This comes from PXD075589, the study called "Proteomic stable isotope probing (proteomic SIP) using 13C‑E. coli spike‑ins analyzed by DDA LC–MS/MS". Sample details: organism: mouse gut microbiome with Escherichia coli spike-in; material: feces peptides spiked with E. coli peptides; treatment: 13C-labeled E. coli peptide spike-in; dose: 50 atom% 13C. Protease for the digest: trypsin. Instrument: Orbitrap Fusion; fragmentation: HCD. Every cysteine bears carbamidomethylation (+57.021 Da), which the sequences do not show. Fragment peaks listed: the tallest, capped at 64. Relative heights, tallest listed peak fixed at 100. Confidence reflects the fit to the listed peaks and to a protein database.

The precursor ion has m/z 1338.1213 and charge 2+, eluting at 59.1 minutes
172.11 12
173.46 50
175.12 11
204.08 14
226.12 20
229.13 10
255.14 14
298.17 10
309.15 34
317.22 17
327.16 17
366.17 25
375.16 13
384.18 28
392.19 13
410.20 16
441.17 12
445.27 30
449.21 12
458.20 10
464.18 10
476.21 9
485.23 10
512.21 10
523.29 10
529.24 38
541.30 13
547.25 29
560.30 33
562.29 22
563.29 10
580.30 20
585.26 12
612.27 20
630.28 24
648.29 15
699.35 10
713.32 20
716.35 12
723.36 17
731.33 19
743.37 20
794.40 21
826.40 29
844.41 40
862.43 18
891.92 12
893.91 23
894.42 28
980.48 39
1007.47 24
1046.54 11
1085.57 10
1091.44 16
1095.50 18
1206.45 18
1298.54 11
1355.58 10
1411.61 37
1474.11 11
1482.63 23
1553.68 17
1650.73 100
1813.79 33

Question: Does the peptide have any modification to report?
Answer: None.

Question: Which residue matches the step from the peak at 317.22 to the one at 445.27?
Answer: With a residue mass of 128.06, glutamine (Q) matches the gap of 128.05.

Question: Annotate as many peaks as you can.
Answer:
y3: 317.22
y4: 445.27
y5: 560.30
y6: 723.36
y7: 794.40
y8: 980.48
y9: 1095.50
y13: 1411.61
y14: 1482.63
y15: 1553.68
y16: 1650.73
y17: 1813.79
b5: 476.21
b6: 547.25
b7: 648.29
b9: 862.43
b5-H2O: 458.20
b6-H2O: 529.24
b7-H2O: 630.28
b8-H2O: 731.33
b9-H2O: 844.41
b10-H2O: 1007.47
internal PGA: 226.12
internal PGAT: 327.16
internal YGPG: 375.16
internal YDQG: 464.18
internal PGATTI: 541.30

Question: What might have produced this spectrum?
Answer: TYGPGATTIYPAAGGSDDWAYDQGIK
Posterior probability: 99%

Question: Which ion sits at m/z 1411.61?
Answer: m/z 1411.61 is labelled y13, which refers to the last 13 residues (GGSDDWAYDQGIK), charge 1+.

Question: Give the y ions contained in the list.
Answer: y3, y4, y5, y6, y7, y8, y9, y13, y14, y15, y16 and y17.